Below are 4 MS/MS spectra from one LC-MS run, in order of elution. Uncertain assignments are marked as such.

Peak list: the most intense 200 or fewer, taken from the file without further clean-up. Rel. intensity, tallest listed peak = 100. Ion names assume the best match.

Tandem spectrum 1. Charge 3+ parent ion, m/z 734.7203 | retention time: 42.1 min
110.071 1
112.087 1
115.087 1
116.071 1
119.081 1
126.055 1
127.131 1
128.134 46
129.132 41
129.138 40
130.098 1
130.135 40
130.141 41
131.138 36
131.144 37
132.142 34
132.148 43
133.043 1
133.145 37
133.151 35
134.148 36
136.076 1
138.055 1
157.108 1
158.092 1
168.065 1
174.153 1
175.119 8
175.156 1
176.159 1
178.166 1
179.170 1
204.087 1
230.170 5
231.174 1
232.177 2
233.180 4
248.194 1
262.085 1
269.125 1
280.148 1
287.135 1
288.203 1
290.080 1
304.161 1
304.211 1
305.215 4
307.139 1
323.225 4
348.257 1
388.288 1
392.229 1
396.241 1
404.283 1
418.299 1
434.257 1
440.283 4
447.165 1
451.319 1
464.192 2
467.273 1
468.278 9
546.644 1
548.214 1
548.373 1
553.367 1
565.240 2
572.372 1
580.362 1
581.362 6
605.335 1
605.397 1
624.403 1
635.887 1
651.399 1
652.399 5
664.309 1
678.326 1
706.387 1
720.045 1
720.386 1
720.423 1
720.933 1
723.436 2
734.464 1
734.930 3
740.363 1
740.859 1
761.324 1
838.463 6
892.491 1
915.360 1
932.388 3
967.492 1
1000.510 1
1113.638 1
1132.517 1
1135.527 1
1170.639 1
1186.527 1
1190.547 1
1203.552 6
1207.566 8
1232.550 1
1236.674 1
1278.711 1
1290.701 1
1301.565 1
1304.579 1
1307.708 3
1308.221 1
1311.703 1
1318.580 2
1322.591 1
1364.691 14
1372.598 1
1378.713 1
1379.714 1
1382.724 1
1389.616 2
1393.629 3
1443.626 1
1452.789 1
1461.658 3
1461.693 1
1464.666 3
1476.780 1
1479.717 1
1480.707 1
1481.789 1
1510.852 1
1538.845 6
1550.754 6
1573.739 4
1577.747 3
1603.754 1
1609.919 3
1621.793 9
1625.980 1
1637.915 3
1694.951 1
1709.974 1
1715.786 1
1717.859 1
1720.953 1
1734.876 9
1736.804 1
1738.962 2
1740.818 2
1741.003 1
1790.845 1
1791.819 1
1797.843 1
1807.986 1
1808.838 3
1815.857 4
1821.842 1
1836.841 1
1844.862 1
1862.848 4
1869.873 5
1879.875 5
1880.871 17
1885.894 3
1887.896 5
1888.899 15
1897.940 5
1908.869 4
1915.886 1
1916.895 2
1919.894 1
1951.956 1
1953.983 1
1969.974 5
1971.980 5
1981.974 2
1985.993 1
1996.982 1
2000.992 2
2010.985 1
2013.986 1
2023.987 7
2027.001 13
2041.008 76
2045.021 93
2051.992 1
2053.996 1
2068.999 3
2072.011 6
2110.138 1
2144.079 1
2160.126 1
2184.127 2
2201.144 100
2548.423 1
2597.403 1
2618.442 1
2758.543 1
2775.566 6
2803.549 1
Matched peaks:
y1: 175.12
y2: 304.16
y3: 464.19
y4: 565.24
y5: 664.31
y8: 932.39
y9: 1364.69
y10: 1479.72
y10^2+: 740.36
y11: 1550.75
y12: 1621.79
y13: 1734.88
b1: 468.28
b2: 581.36
b3: 652.40
b4: 723.44
b5: 838.46
b6^2+: 635.89
b9: 1538.85
b10: 1637.92
b11: 1738.96
y1-H2O: 157.11
y1-NH3: 158.09
y2-NH3: 287.14
y3-NH3: 447.17
y4-NH3: 548.21
y6-NH3: 761.32
y8-NH3: 915.36
y13-NH3: 1717.86
b11-H2O: 1720.95
a1: 440.28
a2: 553.37
a3: 624.40
a9: 1510.85
a10: 1609.92
imm. R-NH3: 112.09
imm. C(cam): 133.04
imm. Y: 136.08
whole tag: 305.22
reporter ion: 127.13
reporter ion: 128.13
reporter ion: 129.13
reporter ion: 129.14
reporter ion: 130.14
reporter ion: 130.14
reporter ion: 131.14
reporter ion: 131.14
reporter ion: 132.14
reporter ion: 132.15
reporter ion: 133.15
reporter ion: 133.15
reporter ion: 134.15
y10^2+ M+1: 740.86
Proposed peptide: (+304.21)-YLAADK(+304.21)D(-18.01)GNVTC(+57.02)ER
P(correct): 90%
Bonds covered: 11 of 13 | Order taken from the database: D7-N9

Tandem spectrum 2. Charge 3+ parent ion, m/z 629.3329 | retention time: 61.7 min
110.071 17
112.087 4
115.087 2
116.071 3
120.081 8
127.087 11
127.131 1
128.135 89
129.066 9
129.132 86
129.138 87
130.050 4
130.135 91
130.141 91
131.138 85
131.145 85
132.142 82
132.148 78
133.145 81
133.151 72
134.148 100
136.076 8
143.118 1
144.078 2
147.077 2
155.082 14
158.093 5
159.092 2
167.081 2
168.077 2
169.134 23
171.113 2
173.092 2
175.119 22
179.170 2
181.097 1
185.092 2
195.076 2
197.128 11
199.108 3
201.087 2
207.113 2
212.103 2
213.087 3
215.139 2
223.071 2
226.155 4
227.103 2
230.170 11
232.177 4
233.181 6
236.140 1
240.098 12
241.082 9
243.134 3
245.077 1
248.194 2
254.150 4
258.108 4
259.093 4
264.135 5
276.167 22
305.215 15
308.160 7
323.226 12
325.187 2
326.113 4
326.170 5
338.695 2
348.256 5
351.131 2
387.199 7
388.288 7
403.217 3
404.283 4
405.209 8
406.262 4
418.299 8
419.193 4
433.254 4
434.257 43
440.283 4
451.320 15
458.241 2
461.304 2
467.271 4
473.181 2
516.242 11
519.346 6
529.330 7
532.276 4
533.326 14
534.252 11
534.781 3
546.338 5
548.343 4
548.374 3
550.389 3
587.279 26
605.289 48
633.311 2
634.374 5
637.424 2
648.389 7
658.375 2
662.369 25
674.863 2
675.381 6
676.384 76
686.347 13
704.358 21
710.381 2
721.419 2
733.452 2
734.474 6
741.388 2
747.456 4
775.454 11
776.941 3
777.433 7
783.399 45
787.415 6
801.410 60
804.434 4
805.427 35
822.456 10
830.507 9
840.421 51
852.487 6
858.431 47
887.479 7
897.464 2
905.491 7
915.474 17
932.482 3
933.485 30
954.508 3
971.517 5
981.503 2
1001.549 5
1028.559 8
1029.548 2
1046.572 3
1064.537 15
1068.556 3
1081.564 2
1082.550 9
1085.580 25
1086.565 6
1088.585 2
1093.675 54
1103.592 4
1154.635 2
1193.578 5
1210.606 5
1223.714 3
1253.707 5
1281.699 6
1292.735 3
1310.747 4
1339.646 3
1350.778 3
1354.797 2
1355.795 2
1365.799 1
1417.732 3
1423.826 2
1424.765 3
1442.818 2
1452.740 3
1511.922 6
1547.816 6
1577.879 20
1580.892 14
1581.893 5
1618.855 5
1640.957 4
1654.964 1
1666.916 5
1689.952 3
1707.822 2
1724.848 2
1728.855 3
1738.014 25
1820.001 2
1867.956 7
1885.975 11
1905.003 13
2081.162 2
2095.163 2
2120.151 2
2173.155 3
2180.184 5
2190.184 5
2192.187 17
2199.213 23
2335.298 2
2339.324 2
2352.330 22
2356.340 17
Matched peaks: nothing assigned
Proposed peptide: no reliable match

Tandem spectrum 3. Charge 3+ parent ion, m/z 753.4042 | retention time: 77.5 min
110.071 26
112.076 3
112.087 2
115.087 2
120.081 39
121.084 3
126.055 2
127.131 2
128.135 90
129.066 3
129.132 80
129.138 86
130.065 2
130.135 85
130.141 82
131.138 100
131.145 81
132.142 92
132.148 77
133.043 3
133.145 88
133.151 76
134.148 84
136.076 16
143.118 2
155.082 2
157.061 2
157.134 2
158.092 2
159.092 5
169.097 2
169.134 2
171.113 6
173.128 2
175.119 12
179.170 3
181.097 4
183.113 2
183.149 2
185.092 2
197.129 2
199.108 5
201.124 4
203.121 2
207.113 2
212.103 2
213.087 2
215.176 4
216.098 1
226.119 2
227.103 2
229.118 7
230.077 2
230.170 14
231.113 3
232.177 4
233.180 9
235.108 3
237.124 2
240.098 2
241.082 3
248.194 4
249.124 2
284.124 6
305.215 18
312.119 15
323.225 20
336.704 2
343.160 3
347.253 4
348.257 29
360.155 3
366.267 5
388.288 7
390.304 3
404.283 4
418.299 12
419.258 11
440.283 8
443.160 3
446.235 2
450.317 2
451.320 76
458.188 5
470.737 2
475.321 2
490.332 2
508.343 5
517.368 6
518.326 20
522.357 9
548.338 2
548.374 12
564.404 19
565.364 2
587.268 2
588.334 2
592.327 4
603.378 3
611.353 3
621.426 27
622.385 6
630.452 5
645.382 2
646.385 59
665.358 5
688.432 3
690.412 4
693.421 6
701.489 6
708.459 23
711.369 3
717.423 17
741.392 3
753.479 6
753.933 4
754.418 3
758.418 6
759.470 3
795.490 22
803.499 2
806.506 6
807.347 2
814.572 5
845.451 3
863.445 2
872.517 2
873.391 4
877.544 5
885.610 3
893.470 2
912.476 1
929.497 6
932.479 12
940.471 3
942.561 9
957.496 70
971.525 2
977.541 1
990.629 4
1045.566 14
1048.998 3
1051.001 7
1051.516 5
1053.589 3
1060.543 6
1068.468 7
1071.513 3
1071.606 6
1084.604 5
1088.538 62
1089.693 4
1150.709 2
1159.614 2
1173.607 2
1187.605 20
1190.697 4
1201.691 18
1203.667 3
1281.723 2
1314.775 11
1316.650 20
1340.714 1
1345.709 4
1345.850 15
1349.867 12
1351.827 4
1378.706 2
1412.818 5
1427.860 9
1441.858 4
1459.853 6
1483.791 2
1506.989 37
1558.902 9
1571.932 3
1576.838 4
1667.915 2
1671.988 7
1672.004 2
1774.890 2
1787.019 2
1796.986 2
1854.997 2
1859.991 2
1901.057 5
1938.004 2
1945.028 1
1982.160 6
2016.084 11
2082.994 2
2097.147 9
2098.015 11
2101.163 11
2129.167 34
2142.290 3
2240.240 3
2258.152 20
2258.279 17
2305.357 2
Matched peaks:
y1: 451.32
y2: 564.40
y3: 621.43
y4: 708.46
y5: 795.49
y6: 942.56
y7: 1071.61
b1: 419.26
b2: 518.33
b3: 646.39
b4: 717.42
b6: 957.50
b7: 1088.54
b8: 1187.61
b9: 1316.65
y7-H2O: 1053.59
b6-NH3: 940.47
b7-NH3: 1071.51
a2: 490.33
a6: 929.50
a7: 1060.54
a8: 1159.61
internal-GL-CO: 143.12
internal-GL: 171.11
internal-VE-CO: 201.12
internal-FS-CO: 207.11
internal-E(-18.01)E-CO: 213.09
internal-VE: 229.12
internal-FS: 235.11
internal-E(-18.01)E: 241.08
internal-AE(-18.01)E: 312.12
internal-AE(-18.01)EM: 443.16
imm. F: 120.08
whole tag: 305.22
reporter ion: 127.13
reporter ion: 128.14
reporter ion: 129.13
reporter ion: 129.14
reporter ion: 130.14
reporter ion: 130.14
reporter ion: 131.14
reporter ion: 131.15
reporter ion: 132.14
reporter ion: 132.15
reporter ion: 133.15
reporter ion: 133.15
reporter ion: 134.15
imm. F M+1: 121.08
Proposed peptide: (+304.21)-NVQAE(-18.01)EMVEFSSGLK(+304.21)
P(correct): 45%
Alternative assignments: (+304.21)-NVQAEE(-18.01)MVEFSSGLK(+304.21), 45%
Positional isomers that this scan does not fully resolve.

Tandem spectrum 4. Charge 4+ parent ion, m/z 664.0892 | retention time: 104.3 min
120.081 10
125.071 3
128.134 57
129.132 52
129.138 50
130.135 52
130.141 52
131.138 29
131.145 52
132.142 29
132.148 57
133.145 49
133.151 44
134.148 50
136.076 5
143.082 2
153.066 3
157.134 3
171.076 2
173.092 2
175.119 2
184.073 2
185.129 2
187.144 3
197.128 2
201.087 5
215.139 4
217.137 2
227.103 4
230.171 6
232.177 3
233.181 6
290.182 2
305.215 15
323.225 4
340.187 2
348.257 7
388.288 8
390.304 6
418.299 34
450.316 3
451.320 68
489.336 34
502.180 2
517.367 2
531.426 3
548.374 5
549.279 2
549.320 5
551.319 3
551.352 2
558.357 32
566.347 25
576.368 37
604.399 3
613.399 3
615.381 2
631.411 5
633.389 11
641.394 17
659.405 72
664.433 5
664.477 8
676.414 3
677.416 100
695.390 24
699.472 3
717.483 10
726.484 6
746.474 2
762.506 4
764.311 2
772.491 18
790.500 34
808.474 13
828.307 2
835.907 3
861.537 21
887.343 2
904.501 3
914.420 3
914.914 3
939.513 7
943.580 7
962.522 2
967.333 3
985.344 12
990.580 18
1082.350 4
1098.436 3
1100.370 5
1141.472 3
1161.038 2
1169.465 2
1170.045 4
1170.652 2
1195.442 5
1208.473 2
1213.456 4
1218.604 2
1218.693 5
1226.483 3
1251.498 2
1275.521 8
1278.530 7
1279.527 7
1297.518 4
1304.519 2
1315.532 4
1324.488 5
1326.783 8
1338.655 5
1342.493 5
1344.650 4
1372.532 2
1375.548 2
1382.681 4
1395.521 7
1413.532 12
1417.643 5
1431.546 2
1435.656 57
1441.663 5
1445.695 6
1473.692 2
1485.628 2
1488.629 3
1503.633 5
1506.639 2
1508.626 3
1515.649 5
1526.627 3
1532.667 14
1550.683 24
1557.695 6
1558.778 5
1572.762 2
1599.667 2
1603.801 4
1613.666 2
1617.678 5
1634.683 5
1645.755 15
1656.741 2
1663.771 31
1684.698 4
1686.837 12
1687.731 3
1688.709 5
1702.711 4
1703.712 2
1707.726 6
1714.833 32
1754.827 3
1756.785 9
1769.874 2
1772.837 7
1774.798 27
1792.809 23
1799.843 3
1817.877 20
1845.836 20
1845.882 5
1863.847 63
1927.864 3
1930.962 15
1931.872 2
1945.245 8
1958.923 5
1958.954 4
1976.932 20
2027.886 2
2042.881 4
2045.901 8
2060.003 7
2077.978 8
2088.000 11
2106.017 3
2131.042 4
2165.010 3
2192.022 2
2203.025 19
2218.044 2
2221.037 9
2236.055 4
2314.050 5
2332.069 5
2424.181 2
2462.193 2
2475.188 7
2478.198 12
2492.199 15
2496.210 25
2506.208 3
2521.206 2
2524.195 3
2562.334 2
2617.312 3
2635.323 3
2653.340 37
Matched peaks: nothing assigned
Proposed peptide: none found

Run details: The origin of the sample is Rattus norvegicus. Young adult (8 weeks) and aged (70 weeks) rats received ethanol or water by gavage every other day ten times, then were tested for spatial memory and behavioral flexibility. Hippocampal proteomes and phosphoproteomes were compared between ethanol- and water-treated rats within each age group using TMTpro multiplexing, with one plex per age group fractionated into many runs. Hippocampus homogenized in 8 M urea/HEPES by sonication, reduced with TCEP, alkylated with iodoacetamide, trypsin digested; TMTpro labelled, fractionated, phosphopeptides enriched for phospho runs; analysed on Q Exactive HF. Protein digestion was performed with trypsin. Mass spectrometer: Q Exactive HF.